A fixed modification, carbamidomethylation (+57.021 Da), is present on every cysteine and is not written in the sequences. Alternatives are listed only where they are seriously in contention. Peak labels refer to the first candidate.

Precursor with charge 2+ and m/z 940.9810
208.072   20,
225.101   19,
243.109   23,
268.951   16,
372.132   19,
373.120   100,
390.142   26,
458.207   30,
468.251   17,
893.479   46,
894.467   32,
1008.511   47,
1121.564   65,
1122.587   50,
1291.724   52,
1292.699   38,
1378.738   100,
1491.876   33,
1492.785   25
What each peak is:
225.101: b2-H2O
243.109: b2
372.132: b3-H2O
373.120: b3-NH3
390.142: b3
893.479: y8
1008.511: y9
1291.724: y12
1378.738: y13
Possible peptides:
- QNM(+15.99)ISGILDTVAYNVAR (confidence 0.90)
Modified residues: oxidation on M3
Theoretical neutral mass: 1879.9462 Da
Precursor mass error: +0.7 ppm
Bonds covered: 6 of 16
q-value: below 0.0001
Species: Streptococcus pneumoniae

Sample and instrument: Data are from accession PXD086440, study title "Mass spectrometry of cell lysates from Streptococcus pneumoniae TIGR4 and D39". Species in the dataset: Streptococcus pneumoniae TIGR4 and Streptococcus pneumoniae D39. Experimental condition: strain: TIGR4; genotype: wild type; material: cell lysate; extract: size-exclusion fractions 4-5, >10 kDa, SDS-PAGE band. The digest was prepared with trypsin. Source instrument: Q Exactive HF.